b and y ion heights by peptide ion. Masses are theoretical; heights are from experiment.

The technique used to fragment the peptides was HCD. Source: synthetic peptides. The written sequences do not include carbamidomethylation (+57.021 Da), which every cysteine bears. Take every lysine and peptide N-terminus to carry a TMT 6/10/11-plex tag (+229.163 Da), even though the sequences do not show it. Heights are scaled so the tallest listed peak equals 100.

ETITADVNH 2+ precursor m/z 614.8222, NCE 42
156.077=100 <y1>
270.120=21 <y2>
359.213=27 <b1>
369.188=3 <y3>
460.260=37 <b2>
484.215=1 <y4>
573.345=26 <b3>
674.392=17 <b4>
745.429=7 <b5>
860.456=53 <b6>
959.525=3 <b7>
1073.568=2 <b8>

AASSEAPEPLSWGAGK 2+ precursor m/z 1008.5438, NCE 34
301.207=25 <b1>
372.244=25 <b2>
376.276=17 <y1>
433.297=33 <y2>
459.276=23 <b3>
504.334=16 <y3>
522.806=4 <y8++>
546.308=17 <b4>
561.356=50 <y4>
635.853=4 <y10++>
671.372=1 <y11++>
675.351=88 <b5>
746.388=100 <b6>
747.435=35 <y5>
834.467=39 <y6>
843.441=6 <b7>
947.551=4 <y7>
972.484=46 <b8>
1044.604=68 <y8>
1069.536=2 <b9>
1173.646=5 <y9>
1182.620=12 <b10>
1269.652=11 <b11>
1270.699=67 <y10>
1341.736=19 <y11>
1455.732=3 <b12>
1470.779=5 <y12>
1512.753=3 <b13>
1557.811=3 <y13>
1583.790=4 <b14>
1644.843=6 <y14>
1715.880=3 <y15>

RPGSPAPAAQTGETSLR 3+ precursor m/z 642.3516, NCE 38
175.119=37 <y1>
193.639=4 <b1++>
270.676=2 <b3++>
288.203=5 <y2>
314.192=22 <b4++>
362.719=16 <b5++>
375.235=10 <y3>
382.201=2 <y7++>
386.271=13 <b1>
398.237=60 <b6++>
446.764=55 <b7++>
476.283=36 <y4>
482.282=100 <b8++>
517.801=56 <b9++>
565.794=33 <y11++>
581.830=67 <b10++>
605.325=9 <y5>
627.378=7 <b4>
632.354=29 <b11++>
660.865=12 <b12++>
662.347=68 <y6>
724.430=4 <b5>
725.386=24 <b13++>
763.394=95 <y7>
770.392=2 <y16++>
775.910=6 <b14++>
795.467=54 <b6>
819.426=7 <b15++>
875.968=6 <b16++>
891.453=44 <y8>
962.490=51 <y9>
1033.527=33 <y10>
1130.580=36 <y11>
1162.653=2 <b10>
1201.617=6 <y12>
1298.670=7 <y13>

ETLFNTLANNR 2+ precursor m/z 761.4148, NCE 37
175.119=77 <y1>
289.162=100 <y2>
359.213=54 <b1>
460.260=46 <b2>
573.345=41 <b3>
587.326=17 <y5>
720.413=40 <b4>
802.417=11 <y7>
834.456=36 <b5>
935.504=41 <b6>
949.485=17 <y8>
1048.588=12 <b7>
1062.569=11 <y9>
1119.625=15 <b8>
1163.617=32 <y10>
1347.711=23 <b10>

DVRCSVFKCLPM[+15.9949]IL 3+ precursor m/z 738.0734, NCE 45
132.102=8 <y1>
245.186=11 <y2>
300.687=19 <b3++>
345.197=100 <b1>
380.702=5 <b4++>
424.218=12 <b5++>
444.266=17 <b2>
473.753=6 <b6++>
547.287=12 <b7++>
600.367=7 <b3>
725.916=20 <b8++>
805.931=14 <b9++>
806.927=8 <y11++>
862.473=6 <b10++>
946.498=7 <b6>
1093.566=18 <b7>

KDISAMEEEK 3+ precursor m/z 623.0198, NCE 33
294.218=2 <b1++>
351.731=100 <b2++>
376.276=25 <y1>
408.273=19 <b3++>
451.789=36 <b4++>
487.308=47 <b5++>
505.318=22 <y2>
552.828=31 <b6++>
587.428=1 <b1>
634.361=29 <y3>
681.871=24 <b8++>
702.455=7 <b2>
746.392=14 <b9++>
763.404=25 <y4>
815.539=4 <b3>
894.444=20 <y5>
902.571=4 <b4>
965.481=12 <y6>
973.608=6 <b5>
1052.513=18 <y7>
1104.649=2 <b6>
1165.597=18 <y8>
1233.691=2 <b7>
1280.624=2 <y9>
1362.734=2 <b8>

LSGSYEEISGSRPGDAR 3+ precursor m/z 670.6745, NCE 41
175.119=19 <y1>
246.156=100 <y2>
343.254=7 <b1>
430.286=5 <b2>
487.308=4 <b3>
508.268=4 <y10++>
515.257=11 <y5>
572.789=2 <y11++>
574.340=15 <b4>
737.403=11 <b5>
748.383=1 <b12++>
866.446=14 <b6>
882.934=19 <b15++>
902.444=1 <y9>
918.452=2 <b16++>
995.488=11 <b7>
1108.572=1 <b8>

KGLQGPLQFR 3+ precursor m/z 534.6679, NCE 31
175.119=50 <y1>
294.218=15 <b1++>
322.187=5 <y2>
322.728=9 <b2++>
379.270=51 <b3++>
423.235=4 <y7++>
443.300=61 <b4++>
450.246=4 <y3>
471.810=70 <b5++>
520.337=16 <b6++>
576.879=63 <b7++>
640.908=100 <b8++>
660.383=14 <y5>
714.442=43 <b9++>
717.404=42 <y6>
757.534=4 <b3>
845.463=31 <y7>
885.592=6 <b4>
958.547=6 <y8>
1015.568=16 <y9>

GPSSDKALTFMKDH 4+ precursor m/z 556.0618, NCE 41
156.077=100 <y1>
271.104=22 <y2>
287.192=13 <b1>
314.684=6 <y3++>
380.205=8 <y4++>
453.739=5 <y5++>
471.276=9 <b3>
504.263=3 <y6++>
515.800=59 <b6++>
551.319=67 <b7++>
558.308=5 <b4>
584.324=1 <y11+++>
607.861=26 <b8++>
628.362=19 <y3>
645.685=1 <y13+++>
651.048=5 <b12+++>
658.385=19 <b9++>
673.335=27 <b5>
689.390=18 <b13+++>
731.919=6 <b10++>
759.402=10 <y4>
797.439=3 <b11++>
906.471=6 <y5>
919.498=3 <y12++>
1007.518=5 <y6>

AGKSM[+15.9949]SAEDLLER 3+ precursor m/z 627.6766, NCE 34
175.119=100 <y1>
301.207=15 <b1>
304.162=6 <y2>
358.247=12 <b3++>
401.763=9 <b4++>
417.246=3 <y3>
475.281=9 <b5++>
518.797=6 <b6++>
530.330=100 <y4>
554.315=6 <b7++>
618.837=9 <b8++>
645.357=38 <y5>
676.350=79 <b9++>
732.892=26 <b10++>
774.399=6 <y6>
789.434=12 <b11++>
790.911=3 <y12++>
845.436=18 <y7>
853.955=15 <b12++>
932.468=9 <y8>

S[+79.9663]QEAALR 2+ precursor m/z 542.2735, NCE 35
175.119=100 <y1>
288.203=26 <y2>
359.240=14 <y3>
397.169=24 <b1>
430.277=42 <y4>
559.320=11 <y5>
654.270=20 <b3>
687.378=28 <y6>
725.307=20 <b4>
796.344=32 <b5>
909.428=13 <b6>

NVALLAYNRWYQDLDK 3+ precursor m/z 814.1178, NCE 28
344.213=33 <b1>
376.276=100 <y1>
443.282=27 <b2>
491.303=13 <y2>
514.319=23 <b3>
604.387=53 <y3>
622.869=17 <b9++>
627.403=25 <b4>
676.862=2 <y8++>
715.909=2 <b10++>
719.414=15 <y4>
733.883=2 <y9++>
740.487=22 <b5>
797.441=7 <b11++>
811.524=19 <b6>
847.472=14 <y5>
850.933=10 <y11++>
861.470=7 <b12++>
907.475=8 <y12++>
918.983=42 <b13++>
964.017=9 <y13++>
974.587=7 <b7>
999.536=18 <y14++>
1010.536=10 <y6>
1033.039=31 <b15++>
1049.070=9 <y15++>
1088.630=3 <b8>
1196.615=9 <y7>

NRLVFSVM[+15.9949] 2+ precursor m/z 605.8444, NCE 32
166.053=72 <y1>
265.122=19 <y2>
344.213=5 <b1>
352.154=4 <y3>
356.737=16 <b4++>
430.271=19 <b5++>
473.787=100 <b6++>
499.222=6 <y4>
500.314=18 <b2>
523.321=86 <b7++>
613.398=8 <b3>
712.467=15 <b4>
859.535=16 <b5>
946.567=36 <b6>
1045.636=19 <b7>